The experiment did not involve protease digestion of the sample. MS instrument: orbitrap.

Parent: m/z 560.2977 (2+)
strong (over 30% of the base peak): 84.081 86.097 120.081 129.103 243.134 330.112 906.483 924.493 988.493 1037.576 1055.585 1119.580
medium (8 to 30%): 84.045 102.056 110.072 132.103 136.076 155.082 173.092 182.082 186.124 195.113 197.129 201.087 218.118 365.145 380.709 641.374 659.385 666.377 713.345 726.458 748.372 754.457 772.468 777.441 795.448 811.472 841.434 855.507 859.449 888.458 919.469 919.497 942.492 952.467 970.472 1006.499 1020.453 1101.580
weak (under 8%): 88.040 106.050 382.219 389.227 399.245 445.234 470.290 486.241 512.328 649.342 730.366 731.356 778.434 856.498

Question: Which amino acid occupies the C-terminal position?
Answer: Leucine or isoleucine [L/I].

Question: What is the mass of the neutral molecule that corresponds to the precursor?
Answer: 1118.581 Da [(m/z − 1.00728) × 2].

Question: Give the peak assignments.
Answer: y1 at 132.10 | y5 at 659.39 | y6 at 772.47 | y7 at 919.50 | b2 at 201.09 | b6 at 731.36 | b7 at 859.45 | b8 at 988.49 | y2-18 at 243.13 | y5-18 at 641.37 | y6-18 at 754.46 | y7-64 at 855.51 | b3-18 at 330.11 | b6-18 at 713.35 | b7-64 at 795.45 | b7-18 at 841.43 | b8-64 at 924.49 | b8-18 at 970.47 | b8-17^2+ at 486.24 | a1 at 102.06 | a2 at 173.09 | prec at 1119.58 | int(RNK) at 399.25 | imm E-18 at 84.05 | imm K-17 at 84.08 | imm L/I at 86.10

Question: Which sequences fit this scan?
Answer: EAM(+15.99)LRNKEL
Confidence: secure

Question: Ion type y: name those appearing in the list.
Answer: y1, y5, y6 and y7.